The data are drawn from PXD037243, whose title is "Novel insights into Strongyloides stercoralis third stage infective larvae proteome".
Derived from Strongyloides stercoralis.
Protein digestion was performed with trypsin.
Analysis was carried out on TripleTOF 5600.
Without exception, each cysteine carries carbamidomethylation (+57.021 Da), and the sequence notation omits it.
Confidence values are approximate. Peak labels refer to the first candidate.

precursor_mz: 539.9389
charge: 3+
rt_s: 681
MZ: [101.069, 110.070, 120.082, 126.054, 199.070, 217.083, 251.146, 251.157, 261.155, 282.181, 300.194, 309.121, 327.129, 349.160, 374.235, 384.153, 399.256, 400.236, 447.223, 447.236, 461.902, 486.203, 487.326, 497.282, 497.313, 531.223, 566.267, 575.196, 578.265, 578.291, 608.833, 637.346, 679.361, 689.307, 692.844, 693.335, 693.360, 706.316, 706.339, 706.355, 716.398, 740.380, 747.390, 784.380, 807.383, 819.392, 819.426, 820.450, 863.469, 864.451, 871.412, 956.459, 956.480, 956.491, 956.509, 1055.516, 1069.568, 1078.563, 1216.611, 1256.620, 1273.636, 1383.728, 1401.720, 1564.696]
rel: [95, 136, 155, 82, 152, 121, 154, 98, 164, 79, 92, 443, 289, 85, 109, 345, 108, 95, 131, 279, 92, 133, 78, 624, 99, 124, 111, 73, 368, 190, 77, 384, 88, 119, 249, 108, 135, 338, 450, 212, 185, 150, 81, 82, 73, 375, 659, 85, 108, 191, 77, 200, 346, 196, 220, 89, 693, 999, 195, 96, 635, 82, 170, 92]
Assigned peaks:
immonium H: 110.070
immonium F: 120.082
b2-18: 199.070
b2: 217.083
b3-18: 327.129
b4-18: 384.153
y4: 447.236
b5-18: 531.223
y6-17: 689.307
y12-17^2+: 692.844
y6: 706.339
y7: 819.426
y8: 956.480
y9: 1069.568
y11-17: 1256.620
y12-18: 1383.728
y12: 1401.720
Candidate sequences:
- ESQGFIHLQMGTNR (fairly high, 90%)
Mods: none | Formula: C68H108N22O22S | Precursor error: +13.5 ppm | Explained intensity: 33% | Measured neutral mass: 1616.795 Da | Order taken from the database: E1-S2, Q3-F5, Q9-M10, G11-R14